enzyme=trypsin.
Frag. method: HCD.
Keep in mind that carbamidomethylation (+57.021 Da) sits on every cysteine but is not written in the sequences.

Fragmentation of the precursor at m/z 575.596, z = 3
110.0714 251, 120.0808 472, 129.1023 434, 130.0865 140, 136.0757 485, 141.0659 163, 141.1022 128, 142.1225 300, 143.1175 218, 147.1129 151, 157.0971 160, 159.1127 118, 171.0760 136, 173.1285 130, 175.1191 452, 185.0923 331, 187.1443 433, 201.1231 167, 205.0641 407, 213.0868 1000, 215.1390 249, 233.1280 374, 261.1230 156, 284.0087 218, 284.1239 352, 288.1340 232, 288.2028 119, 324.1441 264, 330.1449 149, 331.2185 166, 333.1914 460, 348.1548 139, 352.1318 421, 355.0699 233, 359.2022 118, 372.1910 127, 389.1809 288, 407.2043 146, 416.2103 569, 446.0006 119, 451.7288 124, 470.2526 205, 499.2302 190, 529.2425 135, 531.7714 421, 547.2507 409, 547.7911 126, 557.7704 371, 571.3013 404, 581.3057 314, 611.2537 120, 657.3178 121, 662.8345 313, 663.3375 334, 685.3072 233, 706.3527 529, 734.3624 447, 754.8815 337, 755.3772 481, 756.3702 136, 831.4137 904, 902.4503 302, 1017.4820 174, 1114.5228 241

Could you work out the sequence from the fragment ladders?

Precursor m/z 575.596 at 3+ works out to 1723.766 Da neutral mass.

From the C-terminus, the y series, with water plus one proton (19.018) as its origin:
y1 147.1129: +128.0951 = K
y2 333.1914: +186.0785 = W
y3 470.2526: +137.0612 = H
y4 571.3013: +101.0487 = T
y5 734.3624: +163.0611 = Y
y6 831.4137: +97.0513 = P
y7 902.4503: +71.0366 = A
y8 1017.4820: +115.0317 = D
y9 1114.5228: +97.0408 = P
What remains between the final y ion and the whole peptide (MH+)? 610.25 = a gap that this step does not resolve

Stepping through the b ions from the N-terminus, beginning from a proton (1.007):
b2 205.0641: +204.0568 = possibly G + M(+15.99) (order not shown)
b3 352.1318: +147.0677 = F
b 611.2537: +259.1219 = possibly K + M (order not shown)

Combined: [204.0568 Da]F[259.1219 Da]PDAPYTHWK. These steps give only the mass of each gap.

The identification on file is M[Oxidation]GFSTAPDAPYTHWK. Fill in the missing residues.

Gap 204.0568 -> M[Oxidation]G (204.057)
Gap 259.1219 -> STA (259.117)
Whole peptide: calculated 1723.766 Da, measured 1723.766.

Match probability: 99%
What each peak is: {"831.4137": "y6", "416.2103": "y6²⁺", "136.0757": "immonium Y", "120.0808": "immonium F", "333.1914": "y2", "734.3624": "y5", "129.1023": "y1-H2O", "352.1318": "b3", "547.2507": "b6-CH4SO", "205.0641": "b2", "571.3013": "y4", "557.7704": "y9²⁺", "284.1239": "int APD", "902.4503": "y7", "110.0714": "immonium H", "1114.5228": "y9", "685.3072": "int PYTHW", "288.1340": "b3-CH4SO", "470.2526": "y3", "499.2302": "int PYTH", "1017.4820": "y8", "141.0659": "b2-CH4SO", "147.1129": "y1", "407.2043": "y6-H2O²⁺", "130.0865": "y1-NH3", "451.7288": "y7²⁺", "611.2537": "b6"}